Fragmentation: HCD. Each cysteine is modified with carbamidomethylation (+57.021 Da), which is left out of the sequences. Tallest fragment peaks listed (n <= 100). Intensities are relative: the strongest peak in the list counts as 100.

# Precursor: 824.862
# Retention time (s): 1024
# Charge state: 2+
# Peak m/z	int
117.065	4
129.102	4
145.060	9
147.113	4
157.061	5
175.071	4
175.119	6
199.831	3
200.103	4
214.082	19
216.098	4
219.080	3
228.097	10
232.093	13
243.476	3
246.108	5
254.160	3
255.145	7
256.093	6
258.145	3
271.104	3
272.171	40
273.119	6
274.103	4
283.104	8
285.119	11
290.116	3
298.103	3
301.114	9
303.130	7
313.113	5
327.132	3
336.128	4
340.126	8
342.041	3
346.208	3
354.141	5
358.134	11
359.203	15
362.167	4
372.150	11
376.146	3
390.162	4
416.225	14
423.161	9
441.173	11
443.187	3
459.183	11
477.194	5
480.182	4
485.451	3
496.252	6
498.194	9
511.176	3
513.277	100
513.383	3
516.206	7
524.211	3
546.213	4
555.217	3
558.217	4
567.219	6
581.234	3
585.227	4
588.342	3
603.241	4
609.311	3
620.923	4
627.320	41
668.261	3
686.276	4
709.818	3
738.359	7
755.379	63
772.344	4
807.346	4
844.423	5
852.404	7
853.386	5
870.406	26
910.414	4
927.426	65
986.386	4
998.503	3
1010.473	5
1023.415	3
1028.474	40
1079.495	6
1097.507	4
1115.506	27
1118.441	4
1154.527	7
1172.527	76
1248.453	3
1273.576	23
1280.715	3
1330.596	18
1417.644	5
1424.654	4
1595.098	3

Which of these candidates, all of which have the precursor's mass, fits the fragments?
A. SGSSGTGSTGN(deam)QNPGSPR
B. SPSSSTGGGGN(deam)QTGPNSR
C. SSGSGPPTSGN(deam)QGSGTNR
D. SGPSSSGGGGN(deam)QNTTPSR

It's A: SGSSGTGSTGN(deam)QNPGSPR.

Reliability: almost certain, 98%
What each peak is:
mz,ion
175.12,y1
272.17,y2
359.20,y3
416.23,y4
513.28,y5
627.32,y6
755.38,y7
870.41,y8
927.43,y9
1028.47,y10
1115.51,y11
1172.53,y12
1273.58,y13
1330.60,y14
145.06,b2
232.09,b3
376.15,b5
477.19,b6
254.16,y2-H2O
255.15,y2-NH3
496.25,y5-NH3
609.31,y6-H2O
738.36,y7-NH3
853.39,y8-NH3
1010.47,y10-H2O
1154.53,y12-H2O
772.34,y17-H2O++
214.08,b3-H2O
301.11,b4-H2O
358.13,b5-H2O
459.18,b6-H2O
516.21,b7-H2O
603.24,b8-H2O
1118.44,b13-H2O
117.07,a2
157.06,internal-SS-H2O
175.07,internal-SS
216.10,internal-GTG
228.10,internal-SGT-H2O
246.11,internal-SGT
256.09,internal-TGN(deam)-H2O
274.10,internal-TGN(deam)
303.13,internal-SGTG